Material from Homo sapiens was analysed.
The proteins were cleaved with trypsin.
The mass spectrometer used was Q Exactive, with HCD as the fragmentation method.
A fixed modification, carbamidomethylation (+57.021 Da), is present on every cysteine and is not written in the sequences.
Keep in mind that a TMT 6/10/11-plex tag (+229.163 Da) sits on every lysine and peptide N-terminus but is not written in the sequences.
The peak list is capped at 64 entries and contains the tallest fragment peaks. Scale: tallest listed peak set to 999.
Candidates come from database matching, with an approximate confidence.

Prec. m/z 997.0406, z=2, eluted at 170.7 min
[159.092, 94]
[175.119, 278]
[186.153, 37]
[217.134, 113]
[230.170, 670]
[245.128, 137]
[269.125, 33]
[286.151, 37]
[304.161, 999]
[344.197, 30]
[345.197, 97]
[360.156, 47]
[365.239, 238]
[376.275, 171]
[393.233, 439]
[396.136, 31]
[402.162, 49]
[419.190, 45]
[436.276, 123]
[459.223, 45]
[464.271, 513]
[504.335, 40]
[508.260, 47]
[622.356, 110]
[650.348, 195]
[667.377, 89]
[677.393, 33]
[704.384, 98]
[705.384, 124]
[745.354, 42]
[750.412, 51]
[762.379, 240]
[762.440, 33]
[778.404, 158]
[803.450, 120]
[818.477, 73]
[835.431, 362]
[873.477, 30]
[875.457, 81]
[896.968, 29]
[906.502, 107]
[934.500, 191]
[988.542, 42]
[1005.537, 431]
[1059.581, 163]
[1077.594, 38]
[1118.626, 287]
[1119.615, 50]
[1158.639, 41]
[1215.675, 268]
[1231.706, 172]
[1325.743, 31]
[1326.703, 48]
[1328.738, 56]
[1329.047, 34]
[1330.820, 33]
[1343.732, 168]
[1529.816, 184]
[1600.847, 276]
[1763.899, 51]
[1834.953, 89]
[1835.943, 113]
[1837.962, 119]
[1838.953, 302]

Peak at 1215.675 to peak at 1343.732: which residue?
The two peaks differ by 128.057; this matches glutamine (Q), residue mass 128.059.

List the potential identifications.
YAWQGVALLPFVDER
Confidence: 99%
Runners-up: n/a

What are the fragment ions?
y1 175.119, y2 304.161, y3 419.190, y6 762.379, y7 875.457, y8 988.542, y9 1059.581, y10 1158.639, y11 1215.675, y12 1343.732, y13 1529.816, y14 1600.847, b1 393.233, b2 464.271, b3 650.348, b4 778.404, b5 835.431, b6 934.500, b7 1005.537, b8 1118.626, b9 1231.706, y2-H2O 286.151, y3-NH3 402.162, y6-NH3 745.354, y12-NH3 1326.703, a1 365.239, a2 436.276, a3 622.356, a4 750.412, a6 906.502, internal PF-CO 217.134, internal PF 245.128, internal PFV 344.197, internal PFVD 459.223, W immonium 159.092, tag ion 230.170

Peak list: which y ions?
y1, y2, y3, y6, y7, y8, y9, y10, y11, y12, y13 and y14.

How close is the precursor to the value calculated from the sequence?
The theoretical value, m/z 997.0409, yields a relative error of -0.3 ppm.